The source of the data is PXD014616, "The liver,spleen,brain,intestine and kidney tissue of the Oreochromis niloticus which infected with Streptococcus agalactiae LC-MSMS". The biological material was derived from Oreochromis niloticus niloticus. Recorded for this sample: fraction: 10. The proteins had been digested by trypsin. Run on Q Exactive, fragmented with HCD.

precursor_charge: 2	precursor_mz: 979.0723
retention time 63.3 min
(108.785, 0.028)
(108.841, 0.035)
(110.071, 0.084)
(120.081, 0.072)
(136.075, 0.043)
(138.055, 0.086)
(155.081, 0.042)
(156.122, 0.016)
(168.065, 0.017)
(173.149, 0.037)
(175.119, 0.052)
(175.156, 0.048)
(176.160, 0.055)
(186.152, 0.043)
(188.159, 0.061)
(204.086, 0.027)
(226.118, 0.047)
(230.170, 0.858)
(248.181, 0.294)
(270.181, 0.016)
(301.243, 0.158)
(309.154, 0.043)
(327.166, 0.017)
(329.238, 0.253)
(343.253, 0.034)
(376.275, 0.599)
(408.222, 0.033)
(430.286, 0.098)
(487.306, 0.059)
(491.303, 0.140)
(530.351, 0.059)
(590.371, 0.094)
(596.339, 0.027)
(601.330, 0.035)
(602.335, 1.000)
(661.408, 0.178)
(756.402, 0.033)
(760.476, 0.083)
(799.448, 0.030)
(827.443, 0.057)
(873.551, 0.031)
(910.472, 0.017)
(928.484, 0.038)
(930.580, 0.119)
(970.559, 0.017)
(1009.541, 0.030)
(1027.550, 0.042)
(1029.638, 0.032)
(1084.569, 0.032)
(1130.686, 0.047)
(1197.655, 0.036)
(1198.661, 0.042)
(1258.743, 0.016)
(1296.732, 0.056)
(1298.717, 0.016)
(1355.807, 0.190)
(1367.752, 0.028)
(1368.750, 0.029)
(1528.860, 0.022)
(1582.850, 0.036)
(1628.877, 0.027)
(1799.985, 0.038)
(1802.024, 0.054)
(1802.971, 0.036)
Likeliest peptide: [TMT6plex]-VTGDPGATVGLVAVDK[TMT6plex] (high, 99%)
Chemical formula: C81[13C]8H151N19[15N]2O27 | Backbone bonds with an ion: 15 of 15 | Taxon: Oreochromis niloticus | Order taken from the database: none
Fragment matches:
(108.785, 0.028) "unknown"
(108.841, 0.035) "unknown"
(110.071, 0.084) "unknown"
(120.081, 0.072) "unknown"
(136.075, 0.043) "unknown"
(138.055, 0.086) "unknown"
(155.081, 0.042) "internal-PG"
(156.122, 0.016) "unknown"
(168.065, 0.017) "unknown"
(173.149, 0.037) "unknown"
(175.119, 0.052) "unknown"
(175.156, 0.048) "unknown"
(176.160, 0.055) "unknown"
(186.152, 0.043) "unknown"
(188.159, 0.061) "unknown"
(204.086, 0.027) "unknown"
(226.118, 0.047) "internal-PGA"
(230.170, 0.858) "tag ion"
(248.181, 0.294) "unknown"
(270.181, 0.016) "internal-VGL"
(301.243, 0.158) "a1"
(309.154, 0.043) "unknown"
(327.166, 0.017) "internal-PGAT"
(329.238, 0.253) "b1"
(343.253, 0.034) "unknown"
(376.275, 0.599) "y1"
(408.222, 0.033) "unknown"
(430.286, 0.098) "b2"
(487.306, 0.059) "b3"
(491.303, 0.140) "y2"
(530.351, 0.059) "unknown"
(590.371, 0.094) "y3"
(596.339, 0.027) "unknown"
(601.330, 0.035) "unknown"
(602.335, 1.000) "b4"
(661.408, 0.178) "y4"
(756.402, 0.033) "b6"
(760.476, 0.083) "y5"
(799.448, 0.030) "a7"
(827.443, 0.057) "b7"
(873.551, 0.031) "y6"
(910.472, 0.017) "b8-H2O"
(928.484, 0.038) "b8"
(930.580, 0.119) "y7"
(970.559, 0.017) "parent-NH3++"
(1009.541, 0.030) "b9-H2O"
(1027.550, 0.042) "b9"
(1029.638, 0.032) "y8"
(1084.569, 0.032) "b10"
(1130.686, 0.047) "y9"
(1197.655, 0.036) "b11"
(1198.661, 0.042) "b11 13C"
(1258.743, 0.016) "y11"
(1296.732, 0.056) "b12"
(1298.717, 0.016) "unknown"
(1355.807, 0.190) "y12"
(1367.752, 0.028) "b13"
(1368.750, 0.029) "b13 13C"
(1528.860, 0.022) "unknown"
(1582.850, 0.036) "unknown"
(1628.877, 0.027) "y15"
(1799.985, 0.038) "unknown"
(1802.024, 0.054) "unknown"
(1802.971, 0.036) "unknown"